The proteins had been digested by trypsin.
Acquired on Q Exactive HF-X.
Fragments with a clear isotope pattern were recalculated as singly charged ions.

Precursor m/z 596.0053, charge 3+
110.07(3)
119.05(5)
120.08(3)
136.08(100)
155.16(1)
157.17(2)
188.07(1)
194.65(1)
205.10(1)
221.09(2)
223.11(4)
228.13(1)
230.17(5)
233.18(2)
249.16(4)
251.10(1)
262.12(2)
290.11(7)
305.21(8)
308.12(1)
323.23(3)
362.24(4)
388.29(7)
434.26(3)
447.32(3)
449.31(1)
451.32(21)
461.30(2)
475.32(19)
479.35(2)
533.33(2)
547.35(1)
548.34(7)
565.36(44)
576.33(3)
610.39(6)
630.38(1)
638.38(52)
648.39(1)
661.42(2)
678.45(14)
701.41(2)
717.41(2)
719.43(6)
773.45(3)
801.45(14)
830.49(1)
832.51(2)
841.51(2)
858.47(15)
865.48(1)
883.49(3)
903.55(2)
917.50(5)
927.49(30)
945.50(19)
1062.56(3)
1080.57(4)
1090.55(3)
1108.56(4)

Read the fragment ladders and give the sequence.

Precursor at m/z 596.0053 and 3+, hence neutral mass 1784.994 Da.

In the y series, reading runs from the C-terminus and begins at water plus a proton (19.018):
y1 451.32: +432.30 = K(+304.21)
y2 565.36: +114.04 = N
y3 678.45: +113.09 = L/I
y4 841.51: +163.06 = Y
Step from the final y ion to the whole peptide (MH+): 944.49 = residues left unassigned

Series: b; read from: N-terminus; start: a proton (1.007):
b1 362.24: +361.23 = G with the terminal +304.21
b2 475.32: +113.08 = L/I
b3 638.38: +163.06 = Y
b4 801.45: +163.07 = Y
b5 858.47: +57.02 = G
b6 945.50: +87.03 = S
b7 1108.56: +163.06 = Y
Remainder from the last b ion to MH+ minus water: 659.43 = residues left unassigned

The peptide [+304.2071]-GLYYGSYLNK[+304.2071] is the match, with a theoretical mass of 1784.996 Da. Telling L from I takes more than these masses.

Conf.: 99%
Assigned peaks:
* 136.08 = imm(Y)
* 638.38 = b3
* 565.36 = y2
* 927.49 = b6-H2O
* 451.32 = y1
* 945.50 = b6
* 475.32 = b2
* 858.47 = b5
* 801.45 = b4
* 678.45 = y3
* 305.21 = whole tag
* 290.11 = internal-YGS-H2O
* 548.34 = y2-NH3
* 610.39 = a3
* 917.50 = a6
* 362.24 = b1
* 1108.56 = b7
* 223.11 = internal-SY-CO
* 1080.57 = a7
* 773.45 = a4
* 447.32 = a2
* 1090.55 = b7-H2O
* 661.42 = y3-NH3
* 221.09 = internal-YG
* 841.51 = y4
* 251.10 = internal-SY
* 308.12 = internal-YGS
* 547.35 = y2-H2O
* 228.13 = internal-LN